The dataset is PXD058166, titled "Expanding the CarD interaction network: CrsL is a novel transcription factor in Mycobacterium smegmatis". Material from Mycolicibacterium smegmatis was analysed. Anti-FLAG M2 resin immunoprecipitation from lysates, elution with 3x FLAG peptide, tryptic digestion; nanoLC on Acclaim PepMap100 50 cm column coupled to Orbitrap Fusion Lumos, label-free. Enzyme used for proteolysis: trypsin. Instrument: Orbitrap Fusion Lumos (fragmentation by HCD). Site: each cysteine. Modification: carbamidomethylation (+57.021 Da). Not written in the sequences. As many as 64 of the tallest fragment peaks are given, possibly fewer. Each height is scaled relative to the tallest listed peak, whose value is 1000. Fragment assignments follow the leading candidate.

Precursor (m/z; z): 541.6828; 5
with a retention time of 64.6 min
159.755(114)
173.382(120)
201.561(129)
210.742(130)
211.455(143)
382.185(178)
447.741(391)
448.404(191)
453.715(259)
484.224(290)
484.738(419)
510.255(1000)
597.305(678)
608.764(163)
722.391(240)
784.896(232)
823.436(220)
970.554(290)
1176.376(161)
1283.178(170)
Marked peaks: 722.391: y7, 823.436: y8, 447.741: y9(2+), 484.224: b8(2+), 597.305: b10(2+), 784.896: b13(2+)
First choice: AICDRHDVLLIFDEIATGFGRTGK 0.90
PTMs: only the fixed ones
Elemental formula: C119H190N34O36S
Monoisotopic mass: 2703.3803 Da
Bonds covered: 6 of 23
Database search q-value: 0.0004
Taxon: Mycolicibacterium smegmatis
Residues whose order the peaks leave open: A1-V8, I11-D13, E14-I15, G18-K24